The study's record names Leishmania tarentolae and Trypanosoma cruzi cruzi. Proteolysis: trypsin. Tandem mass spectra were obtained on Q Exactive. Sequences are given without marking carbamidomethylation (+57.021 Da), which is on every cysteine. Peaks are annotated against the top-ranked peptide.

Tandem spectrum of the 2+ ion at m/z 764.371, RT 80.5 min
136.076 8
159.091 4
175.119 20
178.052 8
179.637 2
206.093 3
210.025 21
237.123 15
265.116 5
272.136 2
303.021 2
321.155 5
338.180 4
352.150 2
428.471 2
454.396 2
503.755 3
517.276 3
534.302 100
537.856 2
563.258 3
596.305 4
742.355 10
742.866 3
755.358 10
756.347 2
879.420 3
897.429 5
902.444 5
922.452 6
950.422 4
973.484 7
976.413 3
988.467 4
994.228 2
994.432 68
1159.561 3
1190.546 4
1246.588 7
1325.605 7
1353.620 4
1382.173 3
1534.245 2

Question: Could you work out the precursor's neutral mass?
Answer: It comes to 1526.727 Da, via (m/z − 1.00728) × 2.

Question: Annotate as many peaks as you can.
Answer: y1 +R at 175.119, y2 +Y at 338.180, y4 +PV at 534.302, b2 +TY at 265.116, b3 +S at 352.150, b7 at 879.420, b8 +D at 994.432, b10 +PV at 1190.546, b11 +Y at 1353.620, y2-NH3 at 321.155, y4-NH3 at 517.276, y7-NH3 at 902.444, y8-NH3 at 973.484, y9-NH3 at 1159.561, y10-NH3 at 1246.588, b8-H2O at 976.413, a2 at 237.123, p-H2O^2 at 755.358, int(RD) at 272.136, immonium Y at 136.076, immonium W at 159.091

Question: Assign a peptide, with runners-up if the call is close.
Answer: TYSWANRDPVYR
Posterior probability: 99%